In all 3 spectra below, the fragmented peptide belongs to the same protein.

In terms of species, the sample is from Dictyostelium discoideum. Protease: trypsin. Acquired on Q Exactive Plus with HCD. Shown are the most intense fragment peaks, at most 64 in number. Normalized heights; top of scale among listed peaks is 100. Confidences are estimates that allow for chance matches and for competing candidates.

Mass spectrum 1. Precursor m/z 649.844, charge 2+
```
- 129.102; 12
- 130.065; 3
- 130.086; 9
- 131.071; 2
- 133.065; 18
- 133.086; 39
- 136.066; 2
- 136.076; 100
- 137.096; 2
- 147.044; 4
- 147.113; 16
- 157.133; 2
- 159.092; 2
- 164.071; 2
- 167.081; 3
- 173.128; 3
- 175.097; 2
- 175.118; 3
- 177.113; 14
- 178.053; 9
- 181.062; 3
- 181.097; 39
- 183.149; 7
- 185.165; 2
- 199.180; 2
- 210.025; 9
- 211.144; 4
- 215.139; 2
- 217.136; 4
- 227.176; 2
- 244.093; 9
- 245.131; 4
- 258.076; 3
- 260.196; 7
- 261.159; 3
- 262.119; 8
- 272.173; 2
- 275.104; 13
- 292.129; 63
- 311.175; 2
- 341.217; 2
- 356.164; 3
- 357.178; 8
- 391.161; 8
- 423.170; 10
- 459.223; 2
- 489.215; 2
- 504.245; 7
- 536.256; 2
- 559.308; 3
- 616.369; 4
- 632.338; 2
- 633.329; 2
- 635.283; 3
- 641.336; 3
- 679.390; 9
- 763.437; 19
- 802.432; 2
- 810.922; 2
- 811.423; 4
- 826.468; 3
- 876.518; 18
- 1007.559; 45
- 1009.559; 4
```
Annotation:
  129.10 y1-H2O
  130.09 y1-NH3
  136.08 imm(Y)
  147.11 y1
  199.18 IL-CO internal
  217.14 ML-CO internal
  227.18 IL internal
  244.09 NE internal
  245.13 ML internal
  260.20 y2
  261.16 LF internal
  262.12 FN internal
  275.10 b2-NH3
  292.13 b2
  357.18 NEI internal
  391.16 FNE internal
  423.17 b3
  504.25 LFNE internal
  536.26 b4
  559.31 y9-H2O^2+
  616.37 y5
  641.34 prec-NH3^2+
  763.44 y6
  876.52 y7
  1007.56 y8
Likeliest peptide: YQMLFNEILK
Match confidence: confident

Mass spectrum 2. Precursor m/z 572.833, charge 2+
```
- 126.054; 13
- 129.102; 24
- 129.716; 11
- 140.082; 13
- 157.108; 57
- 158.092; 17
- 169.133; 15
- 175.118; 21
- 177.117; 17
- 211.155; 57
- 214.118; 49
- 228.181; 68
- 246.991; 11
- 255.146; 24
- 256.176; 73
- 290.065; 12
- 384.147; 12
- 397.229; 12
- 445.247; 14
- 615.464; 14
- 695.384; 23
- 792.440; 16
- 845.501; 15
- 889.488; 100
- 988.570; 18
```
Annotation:
  157.11 y1-H2O
  158.09 y1-NH3
  175.12 y1
  228.18 a2
  255.15 y2-NH3
  256.18 b2
  445.25 y8^2+
  695.38 y6
  792.44 y7
  889.49 y8
  988.57 y9
Likeliest peptide: RVPPPPTQPR
Match confidence: confident

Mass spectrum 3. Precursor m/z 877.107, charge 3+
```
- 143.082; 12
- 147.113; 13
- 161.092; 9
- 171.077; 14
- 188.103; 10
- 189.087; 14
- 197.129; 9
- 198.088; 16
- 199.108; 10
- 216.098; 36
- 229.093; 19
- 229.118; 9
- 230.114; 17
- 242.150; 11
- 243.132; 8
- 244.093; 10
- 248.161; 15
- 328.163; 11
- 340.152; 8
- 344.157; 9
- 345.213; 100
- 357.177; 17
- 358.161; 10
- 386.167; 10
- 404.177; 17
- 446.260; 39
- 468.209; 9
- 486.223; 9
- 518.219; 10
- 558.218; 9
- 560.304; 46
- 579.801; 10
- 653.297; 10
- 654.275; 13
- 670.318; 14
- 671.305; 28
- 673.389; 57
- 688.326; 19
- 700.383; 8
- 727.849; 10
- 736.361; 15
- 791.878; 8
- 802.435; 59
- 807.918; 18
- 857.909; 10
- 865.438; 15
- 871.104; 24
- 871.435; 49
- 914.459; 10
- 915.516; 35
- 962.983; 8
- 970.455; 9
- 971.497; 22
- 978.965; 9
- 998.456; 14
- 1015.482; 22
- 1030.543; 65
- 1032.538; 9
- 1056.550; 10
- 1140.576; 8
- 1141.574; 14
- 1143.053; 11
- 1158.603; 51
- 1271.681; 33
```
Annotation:
  147.11 y1
  161.09 a2
  171.08 b2-H2O
  188.10 TN-CO internal
  189.09 b2
  198.09 TN-H2O internal
  199.11 TP internal
  216.10 TN internal
  229.09 NN internal
  229.12 DL internal
  230.11 TQ internal
  242.15 QL internal
  243.13 LE internal
  244.09 QD internal
  248.16 y2
  328.16 NNV internal
  340.15 DLE-H2O internal
  344.16 NTQ internal
  345.21 y3
  357.18 LQD internal
  358.16 DLE internal
  386.17 b4-H2O
  404.18 b4
  446.26 y4
  486.22 QDLE internal
  518.22 b5
  558.22 b6-NH3
  560.30 y5
  579.80 y10^2+
  670.32 b7-H2O
  671.31 b7-NH3
  673.39 y6
  688.33 b7
  700.38 y12^2+
  802.44 y7
  807.92 y14^2+
  871.10 prec-H2O^3+
  871.44 prec-NH3^3+
  915.52 y8
  962.98 y17-NH3^2+
  971.50 y17^2+
  998.46 b10-NH3
  1015.48 b10
  1030.54 y9
  1056.55 y19^2+
  1141.57 y10-NH3
  1158.60 y10
  1271.68 y11
Likeliest peptide: STNTNGINNVNTQLQDLEINTPTK
Match confidence: confident

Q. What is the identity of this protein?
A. Pleckstrin domain-containing protein (gxcX, Q86HN1).

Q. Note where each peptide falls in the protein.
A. YQMLFNEILK (264-273), RVPPPPTQPR (976-985), STNTNGINNVNTQLQDLEINTPTK (1048-1071).

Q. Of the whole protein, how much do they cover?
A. Of the 1165 residues in the protein, the peptides cover 44, or 4%.